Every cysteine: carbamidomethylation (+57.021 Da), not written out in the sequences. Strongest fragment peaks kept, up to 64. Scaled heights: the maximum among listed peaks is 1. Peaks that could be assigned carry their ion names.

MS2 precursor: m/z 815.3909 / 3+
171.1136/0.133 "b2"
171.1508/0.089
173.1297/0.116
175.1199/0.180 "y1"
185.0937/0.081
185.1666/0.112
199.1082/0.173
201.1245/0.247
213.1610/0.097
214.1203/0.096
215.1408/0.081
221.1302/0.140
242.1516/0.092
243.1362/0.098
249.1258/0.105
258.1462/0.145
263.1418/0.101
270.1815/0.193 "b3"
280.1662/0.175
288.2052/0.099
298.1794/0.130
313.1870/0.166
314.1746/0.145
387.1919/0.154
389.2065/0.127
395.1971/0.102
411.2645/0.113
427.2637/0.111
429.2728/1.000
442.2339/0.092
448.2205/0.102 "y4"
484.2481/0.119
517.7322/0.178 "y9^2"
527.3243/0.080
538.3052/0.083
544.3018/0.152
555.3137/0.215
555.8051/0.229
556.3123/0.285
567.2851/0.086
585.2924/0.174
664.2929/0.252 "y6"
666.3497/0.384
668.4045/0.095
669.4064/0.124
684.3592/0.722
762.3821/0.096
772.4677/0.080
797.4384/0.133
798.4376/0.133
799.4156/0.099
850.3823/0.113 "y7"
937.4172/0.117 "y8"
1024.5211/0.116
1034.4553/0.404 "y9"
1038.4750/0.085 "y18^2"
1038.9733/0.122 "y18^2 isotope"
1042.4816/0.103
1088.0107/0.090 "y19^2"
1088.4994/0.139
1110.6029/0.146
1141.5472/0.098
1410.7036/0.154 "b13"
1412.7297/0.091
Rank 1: LGVVNERPELGMDPSWSETGDR
Conf.: 90%
Alternative assignments: none found
PTMs: none
Molecular formula: C103H162N30O37S
Calculated mass: 2443.1438 Da
Bond coverage: 9 of 21
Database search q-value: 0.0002
From protein: PAN2-PAN3 deadenylation complex subunit PAN3 (PAN3, A7SCD7)
Protein's organism: Nematostella vectensis
Observed mass: 2443.151 Da
Order not fixed by the main ion series: L1-G2, N5-D13, S17-E18, T19-D21

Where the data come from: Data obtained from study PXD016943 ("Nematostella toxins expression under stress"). Sample origin: Nematostella vectensis. The sample: material: whole polyps (3 females pooled); strain: North Carolina population; treatment: control (20 °C, normal conditions). Digestion enzyme: trypsin. Instrument used: Q Exactive. Fragmentation used: HCD.